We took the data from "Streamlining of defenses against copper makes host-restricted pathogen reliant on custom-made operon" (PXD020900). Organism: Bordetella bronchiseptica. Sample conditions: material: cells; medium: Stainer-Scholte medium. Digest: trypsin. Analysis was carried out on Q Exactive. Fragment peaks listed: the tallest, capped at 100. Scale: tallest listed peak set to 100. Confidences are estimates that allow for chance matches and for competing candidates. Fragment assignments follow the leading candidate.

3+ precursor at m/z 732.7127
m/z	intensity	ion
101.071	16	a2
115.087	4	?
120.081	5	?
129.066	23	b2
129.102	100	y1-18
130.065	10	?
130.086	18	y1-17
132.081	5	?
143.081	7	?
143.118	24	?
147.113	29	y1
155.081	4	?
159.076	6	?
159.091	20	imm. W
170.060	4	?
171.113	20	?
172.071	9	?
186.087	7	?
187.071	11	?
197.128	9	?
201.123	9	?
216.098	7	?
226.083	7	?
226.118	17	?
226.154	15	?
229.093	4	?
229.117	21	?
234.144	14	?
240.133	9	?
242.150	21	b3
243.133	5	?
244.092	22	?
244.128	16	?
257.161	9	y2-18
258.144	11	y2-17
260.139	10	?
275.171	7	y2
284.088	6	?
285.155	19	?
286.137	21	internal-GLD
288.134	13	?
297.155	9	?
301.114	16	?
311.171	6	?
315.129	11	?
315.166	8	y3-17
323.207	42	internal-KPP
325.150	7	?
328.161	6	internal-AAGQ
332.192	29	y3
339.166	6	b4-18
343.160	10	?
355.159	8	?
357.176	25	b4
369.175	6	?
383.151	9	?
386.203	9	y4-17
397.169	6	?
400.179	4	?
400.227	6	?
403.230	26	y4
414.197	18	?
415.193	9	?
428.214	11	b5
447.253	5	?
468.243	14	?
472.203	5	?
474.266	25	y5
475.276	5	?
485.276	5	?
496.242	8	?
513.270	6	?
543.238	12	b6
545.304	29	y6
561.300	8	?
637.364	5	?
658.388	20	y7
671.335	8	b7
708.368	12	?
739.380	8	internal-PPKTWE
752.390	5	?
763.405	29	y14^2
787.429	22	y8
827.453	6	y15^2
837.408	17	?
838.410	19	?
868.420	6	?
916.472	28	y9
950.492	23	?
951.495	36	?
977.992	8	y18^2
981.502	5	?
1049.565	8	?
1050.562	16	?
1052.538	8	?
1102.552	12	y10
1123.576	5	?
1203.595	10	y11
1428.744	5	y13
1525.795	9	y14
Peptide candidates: {"AGLDADKPPKTWEELAAAGQK": 0.99}
PTMs: none
Elemental formula: C97H154N26O32
Theoretical neutral mass: 2195.1222 Da
Error: -2.7 ppm
Intensity explained: 50%
Backbone bonds with an ion: 18 of 20
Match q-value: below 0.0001